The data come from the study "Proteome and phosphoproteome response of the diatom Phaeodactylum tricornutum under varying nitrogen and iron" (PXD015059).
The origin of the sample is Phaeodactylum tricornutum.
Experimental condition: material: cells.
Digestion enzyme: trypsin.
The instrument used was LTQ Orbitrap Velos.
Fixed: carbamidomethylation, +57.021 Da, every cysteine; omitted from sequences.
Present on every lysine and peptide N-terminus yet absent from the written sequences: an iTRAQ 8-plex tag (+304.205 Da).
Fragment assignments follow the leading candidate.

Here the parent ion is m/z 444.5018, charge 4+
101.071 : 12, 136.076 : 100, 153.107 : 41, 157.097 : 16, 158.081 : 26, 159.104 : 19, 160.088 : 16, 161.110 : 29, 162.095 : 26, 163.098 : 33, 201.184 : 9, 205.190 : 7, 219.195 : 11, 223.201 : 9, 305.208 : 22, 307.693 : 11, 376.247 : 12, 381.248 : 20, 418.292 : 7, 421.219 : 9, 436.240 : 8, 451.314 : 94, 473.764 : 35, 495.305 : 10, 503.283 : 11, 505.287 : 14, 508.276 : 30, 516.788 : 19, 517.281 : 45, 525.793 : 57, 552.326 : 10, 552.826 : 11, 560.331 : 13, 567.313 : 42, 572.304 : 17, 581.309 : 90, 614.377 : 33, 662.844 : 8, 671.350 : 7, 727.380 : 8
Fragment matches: 451.314 y1, 614.377 y2, 307.693 y2(2+), 418.292 b1, 473.764 b5(2+), 517.281 b6(2+), 581.309 b7(2+), 662.844 b8(2+), 508.276 b6-H2O(2+), 572.304 b7-H2O(2+), 101.071 imm. Q, 136.076 imm. Y
Interpretation: INREESQYK [strong, 95%]
PTMs: only the fixed ones; Chemical formula: C63[13C]14H127N21[15N]2O24; Monoisotopic mass: 1773.9835 Da; Share of listed intensity explained: 48%; Bonds covered: 5 of 8; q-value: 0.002; Protein's organism: Phaeodactylum tricornutum; Precursor neutral mass: 1773.978 Da; Order not shown by the fragments: N2-E5